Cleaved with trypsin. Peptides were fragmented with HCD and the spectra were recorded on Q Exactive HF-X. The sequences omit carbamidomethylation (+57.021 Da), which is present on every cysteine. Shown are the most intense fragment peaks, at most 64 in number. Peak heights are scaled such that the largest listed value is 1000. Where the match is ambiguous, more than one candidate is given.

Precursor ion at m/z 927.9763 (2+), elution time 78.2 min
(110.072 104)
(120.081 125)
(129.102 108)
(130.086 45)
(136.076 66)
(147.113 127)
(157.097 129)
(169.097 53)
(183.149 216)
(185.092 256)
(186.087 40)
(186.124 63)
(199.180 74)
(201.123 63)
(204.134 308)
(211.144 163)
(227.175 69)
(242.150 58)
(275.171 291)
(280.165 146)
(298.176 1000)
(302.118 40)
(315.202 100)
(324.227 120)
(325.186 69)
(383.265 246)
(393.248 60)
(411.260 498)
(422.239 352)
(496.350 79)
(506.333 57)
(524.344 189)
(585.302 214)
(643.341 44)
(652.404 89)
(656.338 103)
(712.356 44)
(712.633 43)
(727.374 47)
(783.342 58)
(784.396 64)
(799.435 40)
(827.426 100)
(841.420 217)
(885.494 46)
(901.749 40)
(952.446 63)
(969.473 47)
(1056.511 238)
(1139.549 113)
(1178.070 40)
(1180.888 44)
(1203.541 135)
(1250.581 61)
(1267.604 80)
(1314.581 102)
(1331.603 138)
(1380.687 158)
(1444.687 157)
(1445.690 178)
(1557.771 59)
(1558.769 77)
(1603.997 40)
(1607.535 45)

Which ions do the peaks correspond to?
m/z 298.176: b_3
m/z 411.260: b_4
m/z 422.239: y_4
m/z 204.134: y_2
m/z 275.171: y_3
m/z 185.092: b_2
m/z 383.265: a_4
m/z 1056.511: y_11
m/z 841.420: y_9
m/z 183.149: PI-CO internal
m/z 585.302: y_5
m/z 524.344: b_5
m/z 1445.690: y_14 13C
m/z 211.144: PI internal
m/z 1380.687: y_14-CH4SO
m/z 1444.687: y_14
m/z 280.165: b_3-H2O
m/z 1331.603: y_13
m/z 1203.541: y_12
m/z 157.097: a_2
m/z 147.113: y_1
m/z 120.081: imm. F
m/z 324.227: PII internal
m/z 1139.549: y_12-CH4SO
m/z 129.102: y_1-H2O
m/z 656.338: y_6
m/z 1314.581: y_13-NH3
m/z 827.426: y_16-NH3²⁺
m/z 652.404: b_6
m/z 1267.604: y_13-CH4SO
m/z 496.350: a_5
m/z 1558.769: y_15 13C
m/z 199.180: II-CO internal
m/z 227.175: II internal
m/z 136.076: imm. Y
m/z 784.396: y_8
m/z 952.446: y_10-NH3
m/z 186.124: y_2-H2O
m/z 393.248: b_4-H2O
m/z 1557.771: y_15
m/z 242.150: LQ internal
m/z 506.333: b_5-H2O
m/z 969.473: y_10
m/z 727.374: y_7
m/z 130.086: y_1-NH3
m/z 799.435: b_7
m/z 186.087: QG internal

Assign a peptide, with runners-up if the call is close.
SPIILQM[Oxidation]SQGGAAYFAGK 0.99

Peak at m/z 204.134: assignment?
The identity of the m/z 204.134 peak is y_2: the last 2 residues (GK), charge 1+.

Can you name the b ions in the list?
b2, b3, b4, b5, b6 and b7.